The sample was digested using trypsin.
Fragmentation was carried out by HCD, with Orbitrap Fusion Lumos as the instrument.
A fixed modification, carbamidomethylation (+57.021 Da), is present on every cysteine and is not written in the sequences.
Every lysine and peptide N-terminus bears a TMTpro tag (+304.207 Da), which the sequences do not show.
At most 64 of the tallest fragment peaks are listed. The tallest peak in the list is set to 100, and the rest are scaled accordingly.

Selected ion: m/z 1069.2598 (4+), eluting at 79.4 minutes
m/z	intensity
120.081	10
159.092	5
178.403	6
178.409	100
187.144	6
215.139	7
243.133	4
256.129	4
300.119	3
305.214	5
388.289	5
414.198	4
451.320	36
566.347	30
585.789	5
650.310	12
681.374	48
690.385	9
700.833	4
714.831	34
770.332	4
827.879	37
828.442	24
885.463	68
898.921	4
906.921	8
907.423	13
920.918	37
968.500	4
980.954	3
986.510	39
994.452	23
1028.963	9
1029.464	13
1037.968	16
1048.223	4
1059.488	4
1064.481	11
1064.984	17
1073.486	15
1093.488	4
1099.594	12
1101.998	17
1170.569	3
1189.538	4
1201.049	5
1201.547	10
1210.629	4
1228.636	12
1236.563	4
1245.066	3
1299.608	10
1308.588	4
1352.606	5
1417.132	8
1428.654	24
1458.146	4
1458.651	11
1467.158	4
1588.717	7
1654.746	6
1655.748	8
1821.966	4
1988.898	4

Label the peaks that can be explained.
y1 +K at 451.320, y2 +D at 566.347, y3 +D at 681.374, y4 +F at 828.442, y5 +G at 885.463, y6 +T at 986.510, y7 +L at 1099.594, y8 +E at 1228.636, b3 +RND at 690.385, b7 at 1170.569, b7++ at 585.789, b8 +E at 1299.608, b8++ at 650.310, b9 +E at 1428.654, b9++ at 714.831, b11 +PE at 1654.746, b11++ at 827.879, b12++ +W at 920.918, b13++ +F at 994.452, b14++ +S at 1037.968, b15++ +A at 1073.486, b16++ +G at 1101.998, b18++ +PT at 1201.049, b20++ +SQ at 1308.588, b23++ +SET at 1467.158, y6-H2O at 968.500, y8-H2O at 1210.629, b14-H2O++ at 1028.963, b14-NH3++ at 1029.464, b15-H2O++ at 1064.481, b16-NH3++ at 1093.488, b23-H2O++ at 1458.146, b23-NH3++ at 1458.651, TI-CO internal at 187.144, TI internal at 215.139, IE internal at 243.133, GPT internal at 256.129, PTSQ internal at 414.198, immonium F at 120.081, immonium W at 159.092, intact tag at 305.214, b15-H2O++ iso1 at 1064.984, b18++ iso1 at 1201.547, b11 iso1 at 1655.748

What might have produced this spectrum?
RNDSYTEEEPEWFSAGPTSQSETIELTGFDDK
Confidence: very strong

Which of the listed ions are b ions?
b3, b7, b8, b9, b11, b12, b13, b14, b15, b16, b18, b20 and b23.

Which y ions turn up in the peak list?
y1, y2, y3, y4, y5, y6, y7 and y8.

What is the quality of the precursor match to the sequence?
The error is -0.2 ppm relative to the theoretical m/z of 1069.2600.